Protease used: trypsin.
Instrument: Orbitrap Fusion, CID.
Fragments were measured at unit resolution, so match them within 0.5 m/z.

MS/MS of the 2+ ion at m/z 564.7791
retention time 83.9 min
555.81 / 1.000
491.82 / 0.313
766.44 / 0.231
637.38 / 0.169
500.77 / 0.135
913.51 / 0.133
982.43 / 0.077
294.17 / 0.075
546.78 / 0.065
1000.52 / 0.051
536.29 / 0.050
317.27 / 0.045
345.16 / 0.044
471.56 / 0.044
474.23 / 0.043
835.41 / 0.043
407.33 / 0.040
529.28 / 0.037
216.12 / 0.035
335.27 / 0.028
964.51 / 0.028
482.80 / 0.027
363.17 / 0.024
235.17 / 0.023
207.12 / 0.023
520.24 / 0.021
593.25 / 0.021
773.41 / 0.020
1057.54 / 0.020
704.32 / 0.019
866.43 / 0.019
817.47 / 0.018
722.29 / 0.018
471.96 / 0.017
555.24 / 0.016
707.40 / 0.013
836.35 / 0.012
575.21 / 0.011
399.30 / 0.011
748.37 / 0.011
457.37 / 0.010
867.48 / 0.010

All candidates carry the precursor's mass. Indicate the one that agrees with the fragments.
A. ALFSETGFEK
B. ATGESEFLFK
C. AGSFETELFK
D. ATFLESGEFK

C - AGSFETELFK. The b and y ions that match come to 4 for A, 8 for B, 18 for C and 5 for D.

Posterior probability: 99%
Peak identities: {"294.17": "y2", "407.33": "y3", "536.29": "y4", "637.38": "y5", "766.44": "y6", "913.51": "y7", "1000.52": "y8", "500.77": "y8(2+)", "529.28": "y9(2+)", "216.12": "b3", "363.17": "b4", "593.25": "b6", "722.29": "b7", "835.41": "b8", "982.43": "b9", "748.37": "y6-H2O", "491.82": "y8-H2O(2+)", "520.24": "y9-H2O(2+)", "345.16": "b4-H2O", "474.23": "b5-H2O", "704.32": "b7-H2O", "964.51": "b9-H2O", "335.27": "a4", "555.81": "parent-H2O(2+)", "836.35": "b8 13C"}